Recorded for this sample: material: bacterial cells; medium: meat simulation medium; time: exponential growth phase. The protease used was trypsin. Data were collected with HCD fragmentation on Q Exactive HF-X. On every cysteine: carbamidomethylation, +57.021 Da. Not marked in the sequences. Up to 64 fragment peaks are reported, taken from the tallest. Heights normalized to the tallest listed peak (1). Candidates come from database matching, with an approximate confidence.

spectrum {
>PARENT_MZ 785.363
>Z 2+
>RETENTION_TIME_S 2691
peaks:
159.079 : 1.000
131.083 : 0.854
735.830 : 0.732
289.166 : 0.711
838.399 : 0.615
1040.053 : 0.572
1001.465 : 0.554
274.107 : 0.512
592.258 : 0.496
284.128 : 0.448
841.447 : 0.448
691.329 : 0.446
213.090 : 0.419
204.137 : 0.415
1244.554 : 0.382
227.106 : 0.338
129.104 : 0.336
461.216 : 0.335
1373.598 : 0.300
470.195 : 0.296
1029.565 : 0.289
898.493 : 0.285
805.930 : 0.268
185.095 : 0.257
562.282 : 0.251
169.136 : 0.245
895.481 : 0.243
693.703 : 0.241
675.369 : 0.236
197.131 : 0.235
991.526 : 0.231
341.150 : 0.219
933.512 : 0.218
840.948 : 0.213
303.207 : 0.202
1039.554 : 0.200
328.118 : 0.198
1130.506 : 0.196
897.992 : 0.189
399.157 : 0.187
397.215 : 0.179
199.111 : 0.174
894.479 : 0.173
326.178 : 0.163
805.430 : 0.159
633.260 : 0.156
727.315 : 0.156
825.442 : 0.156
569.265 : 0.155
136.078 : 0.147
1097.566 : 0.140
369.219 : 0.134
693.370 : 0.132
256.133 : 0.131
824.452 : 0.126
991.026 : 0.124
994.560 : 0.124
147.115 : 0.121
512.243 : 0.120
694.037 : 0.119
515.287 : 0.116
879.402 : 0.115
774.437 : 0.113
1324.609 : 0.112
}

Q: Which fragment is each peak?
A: 289.17 (y2 +NR) | 461.22 (y4 +GD) | 592.26 (y5 +M) | 691.33 (y6 +V) | 838.40 (y7 +F) | 1001.47 (y8 +Y) | 1130.51 (y9 +E) | 1244.55 (y10 +N) | 1373.60 (y11 +E) | 735.83 (y12++ +P) | 197.13 (b2 +VP) | 326.18 (b3 +E) | 569.27 (b5 +NE) | 879.40 (b7 +YF) | 727.32 (y12-NH3++) | 169.14 (a2) | 341.15 (int PEN) | 470.20 (int PENE) | 633.26 (int PENEY) | 136.08 (immonium Y)

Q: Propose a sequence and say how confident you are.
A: VPENEYFVMGDNR
Reliability: confident